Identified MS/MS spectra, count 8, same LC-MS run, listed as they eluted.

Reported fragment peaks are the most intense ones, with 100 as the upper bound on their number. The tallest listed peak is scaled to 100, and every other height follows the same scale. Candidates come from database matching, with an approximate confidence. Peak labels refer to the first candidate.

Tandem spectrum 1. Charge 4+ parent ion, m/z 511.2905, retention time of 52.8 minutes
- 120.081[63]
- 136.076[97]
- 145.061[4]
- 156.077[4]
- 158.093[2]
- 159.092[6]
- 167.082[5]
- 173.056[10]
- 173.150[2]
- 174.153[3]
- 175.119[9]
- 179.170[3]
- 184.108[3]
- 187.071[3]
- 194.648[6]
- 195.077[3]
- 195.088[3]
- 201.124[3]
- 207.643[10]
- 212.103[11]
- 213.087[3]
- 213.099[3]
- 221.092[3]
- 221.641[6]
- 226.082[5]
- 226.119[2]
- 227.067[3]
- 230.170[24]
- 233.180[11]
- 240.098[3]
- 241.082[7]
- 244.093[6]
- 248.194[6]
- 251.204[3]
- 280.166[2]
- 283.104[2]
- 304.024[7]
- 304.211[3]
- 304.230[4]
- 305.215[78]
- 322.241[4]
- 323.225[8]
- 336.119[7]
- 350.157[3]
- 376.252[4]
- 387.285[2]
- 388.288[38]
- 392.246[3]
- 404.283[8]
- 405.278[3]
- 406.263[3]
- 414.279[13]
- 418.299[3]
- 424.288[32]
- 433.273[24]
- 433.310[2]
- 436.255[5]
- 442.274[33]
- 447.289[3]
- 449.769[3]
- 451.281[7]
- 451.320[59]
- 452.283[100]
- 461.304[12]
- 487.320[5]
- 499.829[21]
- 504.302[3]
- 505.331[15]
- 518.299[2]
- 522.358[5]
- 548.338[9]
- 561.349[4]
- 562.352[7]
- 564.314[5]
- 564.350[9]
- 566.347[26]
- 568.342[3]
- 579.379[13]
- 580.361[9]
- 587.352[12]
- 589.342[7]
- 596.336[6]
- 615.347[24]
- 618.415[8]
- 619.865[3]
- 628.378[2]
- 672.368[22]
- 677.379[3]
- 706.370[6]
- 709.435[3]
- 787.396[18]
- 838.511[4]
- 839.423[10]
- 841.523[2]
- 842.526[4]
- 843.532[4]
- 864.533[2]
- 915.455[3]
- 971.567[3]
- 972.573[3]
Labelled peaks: y1 (451.320), y2 (566.347), y3(2+) (499.829), y4(2+) (564.350), y5(2+) (628.378), b1 (452.283), b2 (615.347), b3 (672.368), b4 (787.396), b5 (915.455), y1-H2O (433.310), y2-H2O (548.338), y5-NH3(2+) (619.865), y6-NH3(2+) (677.379), a1 (424.288), a2 (587.352), int(GD-CO) (145.061), int(GD) (173.056), int(YG) (221.092), int(DQ) (244.093), int(YGD) (336.119), int(EK[TMTpro]) (562.352), imm. F (120.081), imm. Y (136.076), cleaved tag (305.215)
Leading candidate: [TMTpro]-FYGDQEK[TMTpro]DK[TMTpro] - 0.99
Monoisotopic mass: 2041.1302 Da; Precursor error: +1.3 ppm; Bonds covered: 8 of 8; Protein's organism: Rattus norvegicus

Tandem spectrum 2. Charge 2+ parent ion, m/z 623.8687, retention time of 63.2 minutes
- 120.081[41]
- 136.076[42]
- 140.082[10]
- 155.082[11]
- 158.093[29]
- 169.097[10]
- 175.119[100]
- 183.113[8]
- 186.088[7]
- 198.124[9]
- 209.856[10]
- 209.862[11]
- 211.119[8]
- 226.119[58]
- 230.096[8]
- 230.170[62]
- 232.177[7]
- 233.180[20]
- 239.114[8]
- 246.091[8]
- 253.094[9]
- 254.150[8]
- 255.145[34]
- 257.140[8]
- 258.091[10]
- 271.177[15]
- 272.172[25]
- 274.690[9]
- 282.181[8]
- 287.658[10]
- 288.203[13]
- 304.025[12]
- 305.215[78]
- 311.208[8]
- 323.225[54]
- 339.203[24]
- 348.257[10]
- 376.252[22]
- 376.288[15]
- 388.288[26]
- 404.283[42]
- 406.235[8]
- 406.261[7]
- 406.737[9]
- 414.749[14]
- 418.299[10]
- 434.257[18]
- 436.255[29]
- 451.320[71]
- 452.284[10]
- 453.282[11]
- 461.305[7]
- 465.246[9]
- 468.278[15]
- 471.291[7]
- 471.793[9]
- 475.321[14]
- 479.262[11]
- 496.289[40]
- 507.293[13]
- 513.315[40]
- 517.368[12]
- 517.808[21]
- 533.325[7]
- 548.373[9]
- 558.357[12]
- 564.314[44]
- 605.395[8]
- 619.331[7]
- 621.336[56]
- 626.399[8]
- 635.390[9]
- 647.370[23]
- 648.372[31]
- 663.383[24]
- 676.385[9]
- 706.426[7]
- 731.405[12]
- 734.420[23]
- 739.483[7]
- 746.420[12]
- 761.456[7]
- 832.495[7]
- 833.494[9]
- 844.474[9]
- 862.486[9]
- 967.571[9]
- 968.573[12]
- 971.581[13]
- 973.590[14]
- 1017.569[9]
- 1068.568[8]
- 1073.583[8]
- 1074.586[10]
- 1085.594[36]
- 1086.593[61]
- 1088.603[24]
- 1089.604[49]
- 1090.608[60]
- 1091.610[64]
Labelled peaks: y1 (175.119), y2 (288.203), y4 (513.315), y5 (626.399), b1 (376.252), b2 (507.293), b3 (621.336), b4 (734.420), y1-NH3 (158.093), y2-NH3 (271.177), y4-NH3 (496.289), a1 (348.257), a4 (706.426), cleaved tag (305.215)
Leading candidate: [TMTpro]-AMNIPQIR - 0.99
Monoisotopic mass: 1245.7188 Da; Precursor error: +3.2 ppm; Bonds covered: 6 of 7; Protein's organism: Rattus norvegicus

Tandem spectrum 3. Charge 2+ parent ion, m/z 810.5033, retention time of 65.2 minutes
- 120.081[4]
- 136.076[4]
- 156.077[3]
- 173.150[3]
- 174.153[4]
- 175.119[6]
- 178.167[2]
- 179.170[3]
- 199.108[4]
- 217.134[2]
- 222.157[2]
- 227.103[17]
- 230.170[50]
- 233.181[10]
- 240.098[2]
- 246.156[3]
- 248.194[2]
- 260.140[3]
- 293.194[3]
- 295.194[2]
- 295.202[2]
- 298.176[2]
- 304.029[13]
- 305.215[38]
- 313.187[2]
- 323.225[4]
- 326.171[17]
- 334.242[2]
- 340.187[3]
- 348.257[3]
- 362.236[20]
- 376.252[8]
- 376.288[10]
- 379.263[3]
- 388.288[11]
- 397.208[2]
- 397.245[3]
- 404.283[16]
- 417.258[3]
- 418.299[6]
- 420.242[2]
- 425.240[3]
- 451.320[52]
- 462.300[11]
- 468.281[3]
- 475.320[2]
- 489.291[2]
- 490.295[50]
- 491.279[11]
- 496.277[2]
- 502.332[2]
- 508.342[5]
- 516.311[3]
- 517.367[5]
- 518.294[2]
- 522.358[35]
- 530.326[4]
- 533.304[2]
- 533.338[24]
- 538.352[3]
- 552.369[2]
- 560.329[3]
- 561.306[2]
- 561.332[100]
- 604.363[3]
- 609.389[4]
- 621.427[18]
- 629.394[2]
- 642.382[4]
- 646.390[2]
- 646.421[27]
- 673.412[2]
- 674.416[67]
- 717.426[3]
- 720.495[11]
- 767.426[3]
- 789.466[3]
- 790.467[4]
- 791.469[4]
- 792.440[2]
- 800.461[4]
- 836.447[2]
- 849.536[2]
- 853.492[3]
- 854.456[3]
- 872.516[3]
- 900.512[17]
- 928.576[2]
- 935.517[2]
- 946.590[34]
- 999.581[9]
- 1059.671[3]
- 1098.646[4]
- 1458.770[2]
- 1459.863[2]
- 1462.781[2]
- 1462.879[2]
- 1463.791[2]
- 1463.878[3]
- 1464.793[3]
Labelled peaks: y1 (451.320), y2 (522.358), y3 (621.427), y4 (720.495), y5 (849.536), y6 (946.590), y7 (1059.671), b1 (362.236), b2 (490.295), b3 (561.332), b4 (674.416), b6 (900.512), b7 (999.581), b8 (1098.646), y6-H2O (928.576), a1 (334.242), a2 (462.300), a3 (533.338), a4 (646.421), a6 (872.516), int(PE-CO) (199.108), int(PE) (227.103), int(QAL) (313.187), int(PEV) (326.171), int(LPE) (340.187), int(PEVV) (425.240), int(PEVVA) (496.277), cleaved tag (305.215)
Leading candidate: [TMTpro]-GQALPEVVAK[TMTpro] - 0.99
Monoisotopic mass: 1618.9903 Da; Precursor error: +1.1 ppm; Bonds covered: 9 of 9
Probable co-eluting peptide: [TMTpro]-ADLYSVESK[TMTpro] (2+, m/z 810.46): b2 (491.279), y2 (538.352), b3 (604.363), b4 (767.426), y5 (853.492), b5 (854.456)

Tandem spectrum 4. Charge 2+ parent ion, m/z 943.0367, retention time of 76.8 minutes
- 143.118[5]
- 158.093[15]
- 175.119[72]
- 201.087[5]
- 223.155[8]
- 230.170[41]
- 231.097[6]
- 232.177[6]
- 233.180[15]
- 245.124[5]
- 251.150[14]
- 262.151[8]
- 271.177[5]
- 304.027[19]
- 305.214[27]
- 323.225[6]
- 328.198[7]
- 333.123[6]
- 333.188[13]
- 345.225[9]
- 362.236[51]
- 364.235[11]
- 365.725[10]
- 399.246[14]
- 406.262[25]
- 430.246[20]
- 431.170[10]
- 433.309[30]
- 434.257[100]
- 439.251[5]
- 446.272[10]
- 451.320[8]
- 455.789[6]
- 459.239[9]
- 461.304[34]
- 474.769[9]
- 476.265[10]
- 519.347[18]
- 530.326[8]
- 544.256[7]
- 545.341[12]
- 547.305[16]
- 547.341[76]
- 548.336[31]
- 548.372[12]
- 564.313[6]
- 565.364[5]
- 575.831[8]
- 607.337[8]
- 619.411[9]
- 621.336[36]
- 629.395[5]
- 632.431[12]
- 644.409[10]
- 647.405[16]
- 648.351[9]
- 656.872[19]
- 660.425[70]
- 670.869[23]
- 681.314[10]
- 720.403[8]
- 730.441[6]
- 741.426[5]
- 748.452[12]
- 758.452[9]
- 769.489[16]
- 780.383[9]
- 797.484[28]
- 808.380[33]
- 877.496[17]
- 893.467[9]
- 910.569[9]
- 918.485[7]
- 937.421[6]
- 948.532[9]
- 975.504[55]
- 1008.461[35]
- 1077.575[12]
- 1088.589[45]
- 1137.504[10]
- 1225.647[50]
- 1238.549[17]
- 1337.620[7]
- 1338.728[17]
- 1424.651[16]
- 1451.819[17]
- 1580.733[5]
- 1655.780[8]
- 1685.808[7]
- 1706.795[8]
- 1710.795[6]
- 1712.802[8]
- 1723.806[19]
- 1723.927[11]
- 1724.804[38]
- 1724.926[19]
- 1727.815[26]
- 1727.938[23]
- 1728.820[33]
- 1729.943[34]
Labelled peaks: y1 (175.119), y2 (262.151), y3 (333.188), y4 (446.272), y5 (545.341), y6 (644.409), y7 (758.452), y8 (918.485), y9 (975.504), y10 (1088.589), y11 (1225.647), y12 (1338.728), y13 (1451.819), b1 (434.257), b2 (547.341), b3 (660.425), b4 (797.484), b5 (910.569), b7(2+) (564.313), b8(2+) (621.336), b9(2+) (670.869), b10(2+) (720.403), y1-NH3 (158.093), y2-NH3 (245.124), y7-NH3 (741.426), a1 (406.262), a2 (519.347), a3 (632.431), a4 (769.489), int(LH-CO) (223.155), int(LH) (251.150), int(LLH) (364.235), int(GC[Carbamidomethyl]NV) (431.170), cleaved tag (305.214)
Leading candidate: [TMTpro]-ELLHLGC[Carbamidomethyl]NVVIASR - 0.99
Monoisotopic mass: 1884.0576 Da; Precursor error: +0.7 ppm; Bonds covered: 13 of 13; Protein's organism: Rattus norvegicus
Probable co-eluting peptide: [TMTpro]-GVSVTEAEC[Carbamidomethyl]TAMGLR (2+, m/z 942.98): y3 (345.225), b2 (461.304), y4 (476.265), y5 (547.305), b3 (548.336), b4 (647.405), y6 (648.351), b5 (748.452), y7 (808.380), b6 (877.496), y8 (937.421), b7 (948.532), y9 (1008.461), b8 (1077.575), y10 (1137.504), y11 (1238.549), y12 (1337.620), y13 (1424.651)

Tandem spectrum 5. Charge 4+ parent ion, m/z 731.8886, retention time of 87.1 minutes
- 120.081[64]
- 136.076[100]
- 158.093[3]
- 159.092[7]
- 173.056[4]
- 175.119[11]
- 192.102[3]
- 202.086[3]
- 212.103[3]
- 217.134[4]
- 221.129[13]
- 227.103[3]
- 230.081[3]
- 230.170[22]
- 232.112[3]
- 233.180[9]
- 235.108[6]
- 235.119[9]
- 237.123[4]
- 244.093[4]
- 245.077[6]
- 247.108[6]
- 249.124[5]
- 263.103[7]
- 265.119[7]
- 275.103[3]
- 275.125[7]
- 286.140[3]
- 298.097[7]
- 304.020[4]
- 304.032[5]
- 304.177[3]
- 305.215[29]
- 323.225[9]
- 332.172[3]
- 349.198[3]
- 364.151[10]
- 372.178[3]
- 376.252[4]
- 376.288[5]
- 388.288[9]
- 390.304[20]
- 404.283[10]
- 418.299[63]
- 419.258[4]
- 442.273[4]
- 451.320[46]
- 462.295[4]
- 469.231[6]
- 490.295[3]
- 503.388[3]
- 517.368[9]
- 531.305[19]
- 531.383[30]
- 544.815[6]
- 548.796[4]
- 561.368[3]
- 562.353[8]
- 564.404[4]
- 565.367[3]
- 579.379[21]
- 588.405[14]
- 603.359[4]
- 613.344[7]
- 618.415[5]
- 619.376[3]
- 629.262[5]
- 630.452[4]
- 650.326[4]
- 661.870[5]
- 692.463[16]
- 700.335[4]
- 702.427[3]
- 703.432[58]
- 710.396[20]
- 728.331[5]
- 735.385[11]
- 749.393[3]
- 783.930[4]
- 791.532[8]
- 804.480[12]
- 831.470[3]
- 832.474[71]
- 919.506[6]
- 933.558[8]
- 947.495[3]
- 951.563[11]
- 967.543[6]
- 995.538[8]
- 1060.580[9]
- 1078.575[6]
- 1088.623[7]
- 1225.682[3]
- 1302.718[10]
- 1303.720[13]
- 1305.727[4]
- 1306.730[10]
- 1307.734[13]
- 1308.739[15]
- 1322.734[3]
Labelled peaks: y1 (451.320), y2 (579.379), y3 (692.463), y4 (791.532), y5 (951.563), y6 (1088.623), y6(2+) (544.815), y7 (1225.682), y7(2+) (613.344), y8 (1322.734), y8(2+) (661.870), y9(2+) (710.396), y10(2+) (783.930), b1 (418.299), b2 (531.383), b3 (588.405), b4 (703.432), b5 (832.474), b6 (995.538), y2-H2O (561.368), y2-NH3 (562.353), b7-H2O (1078.575), a1 (390.304), a2 (503.388), a5 (804.480), a6 (967.543), int(GD) (173.056), int(TF-CO) (221.129), int(FD-CO) (235.108), int(PH) (235.119), int(YT-CO) (237.123), int(DE) (245.077), int(YT-H2O) (247.108), int(TF) (249.124), int(FD) (263.103), int(YT) (265.119), int(HH) (275.125), int(LGD) (286.140), int(HC[Carbamidomethyl]) (298.097), int(PPH) (332.172), int(TFD) (364.151), int(PHH) (372.178), int(PPHH) (469.231), int(PPHHC[Carbamidomethyl]) (629.262), int(PPHHC[Carbamidomethyl]V) (728.331), imm. F (120.081), imm. Y (136.076), cleaved tag (305.215)
Leading candidate: [TMTpro]-LLGDEYTFDFPPHHC[Carbamidomethyl]VIQK[TMTpro] - 0.99
Monoisotopic mass: 2923.5188 Da; Precursor error: +2.2 ppm; Bonds covered: 16 of 18; Protein's organism: Rattus norvegicus

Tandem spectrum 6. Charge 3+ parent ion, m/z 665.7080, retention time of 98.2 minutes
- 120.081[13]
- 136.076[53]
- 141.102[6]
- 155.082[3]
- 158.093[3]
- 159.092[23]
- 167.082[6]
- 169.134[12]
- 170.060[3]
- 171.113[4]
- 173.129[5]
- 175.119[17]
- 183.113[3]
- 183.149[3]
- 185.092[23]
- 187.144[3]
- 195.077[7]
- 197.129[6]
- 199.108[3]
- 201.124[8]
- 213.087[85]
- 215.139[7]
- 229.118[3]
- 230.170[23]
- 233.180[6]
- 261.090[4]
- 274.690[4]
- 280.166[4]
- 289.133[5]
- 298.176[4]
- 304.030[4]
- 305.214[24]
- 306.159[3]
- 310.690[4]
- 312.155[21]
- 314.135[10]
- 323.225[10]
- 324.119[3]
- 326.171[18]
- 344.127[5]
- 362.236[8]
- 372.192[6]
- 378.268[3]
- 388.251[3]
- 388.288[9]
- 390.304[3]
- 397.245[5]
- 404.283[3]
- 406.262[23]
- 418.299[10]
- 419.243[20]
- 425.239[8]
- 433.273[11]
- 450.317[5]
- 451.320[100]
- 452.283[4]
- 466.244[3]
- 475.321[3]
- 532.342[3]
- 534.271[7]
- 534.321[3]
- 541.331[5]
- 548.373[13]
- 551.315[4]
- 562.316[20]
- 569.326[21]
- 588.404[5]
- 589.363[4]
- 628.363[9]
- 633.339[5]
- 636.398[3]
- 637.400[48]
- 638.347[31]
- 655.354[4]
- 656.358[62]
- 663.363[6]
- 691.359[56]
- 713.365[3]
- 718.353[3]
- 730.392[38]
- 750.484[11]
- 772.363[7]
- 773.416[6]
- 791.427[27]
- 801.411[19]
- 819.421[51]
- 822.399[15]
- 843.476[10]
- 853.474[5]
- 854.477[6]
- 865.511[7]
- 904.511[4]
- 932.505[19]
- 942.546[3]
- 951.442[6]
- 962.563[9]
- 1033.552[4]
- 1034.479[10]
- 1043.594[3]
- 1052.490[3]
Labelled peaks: y1 (451.320), y2 (637.400), y3 (750.484), y4 (865.511), y5 (962.563), b1 (406.262), b2 (569.326), b3 (656.358), b4 (819.421), b5 (932.505), b6 (1033.552), y2-NH3(2+) (310.690), b2-H2O (551.315), b3-H2O (638.347), b4-H2O (801.411), a1 (378.268), a2 (541.331), a3 (628.363), a4 (791.427), a5 (904.511), int(TP-CO) (171.113), int(PD-CO) (185.092), int(LT-CO) (187.144), int(LT-H2O) (197.129), int(TP) (199.108), int(DL-CO) (201.124), int(PD) (213.087), int(LT) (215.139), int(DL) (229.118), int(TPD) (314.135), int(PDL) (326.171), imm. Y (136.076), imm. W (159.092), cleaved tag (305.214)
Leading candidate: [TMTpro]-TYSYLTPDLWK[TMTpro] - 0.99
Monoisotopic mass: 1994.1010 Da; Precursor error: +0.6 ppm; Bonds covered: 10 of 10

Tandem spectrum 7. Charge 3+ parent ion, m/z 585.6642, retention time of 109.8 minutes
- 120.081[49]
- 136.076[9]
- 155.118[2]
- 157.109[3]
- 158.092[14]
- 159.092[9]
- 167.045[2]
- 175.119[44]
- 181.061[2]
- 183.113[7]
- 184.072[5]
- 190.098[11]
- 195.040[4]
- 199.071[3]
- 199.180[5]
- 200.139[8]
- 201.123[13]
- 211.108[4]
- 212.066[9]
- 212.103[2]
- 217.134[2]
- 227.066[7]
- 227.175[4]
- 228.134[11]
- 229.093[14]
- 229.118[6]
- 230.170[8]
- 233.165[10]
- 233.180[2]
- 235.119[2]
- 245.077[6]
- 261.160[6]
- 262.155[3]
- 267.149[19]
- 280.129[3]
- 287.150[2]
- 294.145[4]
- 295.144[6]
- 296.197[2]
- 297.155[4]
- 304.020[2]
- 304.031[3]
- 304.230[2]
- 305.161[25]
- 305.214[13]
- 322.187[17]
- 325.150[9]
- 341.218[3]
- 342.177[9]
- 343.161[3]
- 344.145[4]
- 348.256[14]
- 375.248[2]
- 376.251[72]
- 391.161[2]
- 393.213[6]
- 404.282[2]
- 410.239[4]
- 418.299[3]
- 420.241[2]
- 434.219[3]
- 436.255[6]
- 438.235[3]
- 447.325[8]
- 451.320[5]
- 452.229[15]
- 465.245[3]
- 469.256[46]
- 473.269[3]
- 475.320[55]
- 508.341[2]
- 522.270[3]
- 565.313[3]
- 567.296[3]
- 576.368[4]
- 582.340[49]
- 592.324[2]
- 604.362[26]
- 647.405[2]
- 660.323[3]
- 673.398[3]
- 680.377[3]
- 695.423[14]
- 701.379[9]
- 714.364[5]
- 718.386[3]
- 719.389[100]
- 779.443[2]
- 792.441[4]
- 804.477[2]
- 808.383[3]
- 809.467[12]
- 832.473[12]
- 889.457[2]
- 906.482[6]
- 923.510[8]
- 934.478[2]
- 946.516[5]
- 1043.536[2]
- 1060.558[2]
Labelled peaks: y1 (175.119), y2 (322.187), y3 (469.256), y4 (582.340), y5 (695.423), y6 (809.467), y7 (923.510), b1 (376.251), b2 (475.320), b3 (604.362), b4 (719.389), b5 (832.473), b6 (946.516), b7 (1060.558), y1-H2O (157.109), y1-NH3 (158.092), y2-NH3 (305.161), y3-NH3 (452.229), y4-NH3 (565.313), y6-NH3 (792.441), y7-NH3 (906.482), b4-H2O (701.379), b7-NH3 (1043.536), a1 (348.256), a2 (447.325), a3 (576.368), a5 (804.477), int(LI-CO) (199.180), int(LN-CO) (200.139), int(VE-CO) (201.123), int(VE-H2O) (211.108), int(ED-H2O) (227.066), int(LI) (227.175), int(LN) (228.134), int(NN) (229.093), int(VE) (229.118), int(IF-CO) (233.165), int(ED) (245.077), int(IF) (261.160), int(FF-CO) (267.149), int(FF) (295.144), int(NLI) (341.218), int(LNN) (342.177), int(DLN) (343.161), int(VED) (344.145), imm. F (120.081), cleaved tag (305.214)
Leading candidate: [TMTpro]-AVEDLNNLIFFR - 0.99
Monoisotopic mass: 1753.9688 Da; Precursor error: +1.1 ppm; Bonds covered: 11 of 11

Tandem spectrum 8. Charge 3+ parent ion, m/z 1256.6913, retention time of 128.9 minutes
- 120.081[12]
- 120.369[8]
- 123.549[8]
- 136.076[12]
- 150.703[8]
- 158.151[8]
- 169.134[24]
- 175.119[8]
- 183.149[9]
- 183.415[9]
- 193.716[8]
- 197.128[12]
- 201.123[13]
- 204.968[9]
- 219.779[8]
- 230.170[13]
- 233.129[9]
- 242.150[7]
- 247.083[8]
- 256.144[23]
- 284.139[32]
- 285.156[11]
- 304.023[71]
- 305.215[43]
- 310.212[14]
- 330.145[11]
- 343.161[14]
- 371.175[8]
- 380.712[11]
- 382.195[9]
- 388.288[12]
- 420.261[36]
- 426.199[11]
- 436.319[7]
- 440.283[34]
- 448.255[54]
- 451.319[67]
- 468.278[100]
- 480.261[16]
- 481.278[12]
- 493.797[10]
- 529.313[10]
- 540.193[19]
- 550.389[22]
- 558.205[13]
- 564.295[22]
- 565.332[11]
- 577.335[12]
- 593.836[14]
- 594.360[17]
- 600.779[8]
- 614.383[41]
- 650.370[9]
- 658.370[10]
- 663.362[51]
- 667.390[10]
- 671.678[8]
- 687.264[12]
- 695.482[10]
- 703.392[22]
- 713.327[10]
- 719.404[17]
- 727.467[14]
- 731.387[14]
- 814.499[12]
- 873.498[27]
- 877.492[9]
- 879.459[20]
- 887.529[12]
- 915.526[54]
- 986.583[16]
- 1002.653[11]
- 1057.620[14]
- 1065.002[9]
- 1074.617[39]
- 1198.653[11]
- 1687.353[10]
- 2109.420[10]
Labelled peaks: y1 (451.319), y2 (550.389), y6 (1002.653), b3 (564.295), b4 (663.362), b6 (873.498), b7 (986.583), b8 (1057.620), y13-H2O(2+) (887.529), imm. F (120.081), cleaved tag (305.215)
Leading candidate: [TMTpro]-DGSVPLLAEIFAGGC[Carbamidomethyl]AGGSQVIFTNPLEIVK[TMTpro] - 0.90
Monoisotopic mass: 3767.0465 Da; Precursor error: +1.5 ppm; Bonds covered: 8 of 30; Protein's organism: Rattus norvegicus

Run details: Derived from Rattus norvegicus. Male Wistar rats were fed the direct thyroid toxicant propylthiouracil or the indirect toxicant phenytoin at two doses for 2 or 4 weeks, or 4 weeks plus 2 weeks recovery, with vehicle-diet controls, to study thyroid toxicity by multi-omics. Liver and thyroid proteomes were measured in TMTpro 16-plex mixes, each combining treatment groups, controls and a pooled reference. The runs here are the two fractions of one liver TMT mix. The sample: strain: Wistar (RjHan:WI), male; material: liver; fraction: 1. enzyme=trypsin. Acquisition: HCD on Q Exactive HF.